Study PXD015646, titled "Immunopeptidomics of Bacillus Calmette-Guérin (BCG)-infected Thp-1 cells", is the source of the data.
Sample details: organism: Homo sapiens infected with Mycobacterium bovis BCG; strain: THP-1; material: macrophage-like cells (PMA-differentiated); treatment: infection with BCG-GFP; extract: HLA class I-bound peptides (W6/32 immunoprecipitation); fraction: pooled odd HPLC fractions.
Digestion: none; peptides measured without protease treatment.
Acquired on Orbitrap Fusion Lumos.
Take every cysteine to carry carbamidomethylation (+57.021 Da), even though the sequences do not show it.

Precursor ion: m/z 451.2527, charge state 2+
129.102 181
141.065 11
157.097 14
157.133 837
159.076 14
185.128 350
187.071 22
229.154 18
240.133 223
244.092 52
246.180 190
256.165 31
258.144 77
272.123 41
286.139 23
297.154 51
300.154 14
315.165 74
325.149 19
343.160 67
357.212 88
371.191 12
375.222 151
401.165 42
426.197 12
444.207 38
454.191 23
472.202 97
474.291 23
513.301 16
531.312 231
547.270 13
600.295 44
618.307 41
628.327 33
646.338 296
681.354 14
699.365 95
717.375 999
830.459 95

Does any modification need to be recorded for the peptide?
None.

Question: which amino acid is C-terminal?
Valine [V].

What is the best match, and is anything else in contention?
LAADGVEKV
Posterior probability: 0.98

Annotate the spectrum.
717.375 y7; 157.133 a2; 185.128 b2; 646.338 y6; 531.312 y5; 240.133 int. EK-H2O; 246.180 y2; 129.102 int. GV-CO; 375.222 y3; 699.365 y7-H2O; 357.212 y3-H2O; 258.144 int. EK; 343.160 int. ADGV; 244.092 int. ADG; 401.165 int. DGVE; 272.123 int. DGV; 628.327 y6-H2O; 256.165 b3; 474.291 y4; 286.139 int. GVE; 187.071 int. AD; 229.154 y2-NH3; 513.301 y5-H2O; 159.076 int. AD-CO; 157.097 int. GV; 371.191 b4

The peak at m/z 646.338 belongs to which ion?
At m/z 646.338: y6, corresponding to the last 6 residues (DGVEKV), charge 1+.

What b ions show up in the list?
b2, b3 and b4.

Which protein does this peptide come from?
Peptidase C56 (DQP57_17100, A0A329LU41, Mycobacterium colombiense), residues 13 to 21; the same sequence is also encoded elsewhere (other genes: 5).

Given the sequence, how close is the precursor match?
The calculated m/z equals 451.2531; accordingly, the error equals -0.9 ppm.